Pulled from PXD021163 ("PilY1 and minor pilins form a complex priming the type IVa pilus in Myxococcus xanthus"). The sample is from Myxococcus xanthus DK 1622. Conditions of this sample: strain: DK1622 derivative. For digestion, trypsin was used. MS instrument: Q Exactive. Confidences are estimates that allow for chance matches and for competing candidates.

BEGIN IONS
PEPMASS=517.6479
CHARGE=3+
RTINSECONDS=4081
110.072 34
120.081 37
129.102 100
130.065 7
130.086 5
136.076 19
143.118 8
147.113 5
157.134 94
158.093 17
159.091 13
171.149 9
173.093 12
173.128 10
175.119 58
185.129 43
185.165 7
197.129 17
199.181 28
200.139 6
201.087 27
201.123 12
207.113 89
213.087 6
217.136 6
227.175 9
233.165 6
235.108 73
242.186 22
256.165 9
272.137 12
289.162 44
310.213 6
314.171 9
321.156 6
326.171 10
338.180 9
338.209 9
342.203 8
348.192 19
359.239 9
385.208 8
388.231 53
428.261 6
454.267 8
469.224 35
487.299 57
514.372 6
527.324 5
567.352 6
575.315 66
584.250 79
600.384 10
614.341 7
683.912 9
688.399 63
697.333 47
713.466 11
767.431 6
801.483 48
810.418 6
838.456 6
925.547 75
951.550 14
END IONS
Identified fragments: 175.119 y1+ +R; 289.162 y3+ +GG; 388.231 y4+ +V; 487.299 y5+ +V; 600.384 y6+ +I; 713.466 y7+ +L; 925.547 y9+ +PD; 527.324 y10++ +K; 683.912 y13++ +AEL; 185.129 b2+ +AL; 256.165 b3+ +A; 385.208 b4+ +E; 951.550 b9+; 158.093 y1-NH3+; 272.137 y3-NH3+; 454.267 y9-H2O++; 157.134 a2+; 314.171 int. LAE; 326.171 int. PDL; 342.203 int. DLI
Best candidate: ALAELKPDLIVVGGR
How sure: very strong
Not ruled out: n/a
Modifications: none; Formula: C70H123N19O20; Monoisotopic mass: 1549.9192 Da; Error: +1.7 ppm; Precursor neutral mass: 1549.922 Da; Stretches of unproven order: A1-L2, P7-D8